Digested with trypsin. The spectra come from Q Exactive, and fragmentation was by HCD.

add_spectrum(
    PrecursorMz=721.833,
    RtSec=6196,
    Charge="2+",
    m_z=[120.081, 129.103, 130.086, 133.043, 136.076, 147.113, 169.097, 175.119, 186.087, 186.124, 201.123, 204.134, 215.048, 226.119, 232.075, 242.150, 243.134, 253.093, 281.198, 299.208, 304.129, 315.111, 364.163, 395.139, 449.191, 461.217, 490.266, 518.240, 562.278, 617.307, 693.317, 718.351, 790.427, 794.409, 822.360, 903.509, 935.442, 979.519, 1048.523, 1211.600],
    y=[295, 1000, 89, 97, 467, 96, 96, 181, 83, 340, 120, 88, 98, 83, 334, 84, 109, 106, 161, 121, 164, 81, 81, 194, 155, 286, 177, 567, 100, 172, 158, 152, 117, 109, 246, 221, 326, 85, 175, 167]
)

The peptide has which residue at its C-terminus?
Arginine, i.e. R.

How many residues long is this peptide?
A total of 12 residues.

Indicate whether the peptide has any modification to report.
Yes, carbamidomethylation on C2 and carbamidomethylation on C10.

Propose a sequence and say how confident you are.
AC(cam)YLIEMLGC(cam)GR
Conf.: 99%

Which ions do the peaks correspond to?
133.04 [C(cam) immonium]; 136.08 [Y immonium]; 175.12 [y1]; 232.08 [b2]; 395.14 [b3]; 449.19 [y4]; 562.28 [y5]; 693.32 [y6]; 822.36 [y7]; 935.44 [y8]; 1048.52 [y9]; 1211.60 [y10]

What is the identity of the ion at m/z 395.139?
The peak at m/z 395.139 is the ion b3, which here means the first 3 residues (ACY), charge 1+.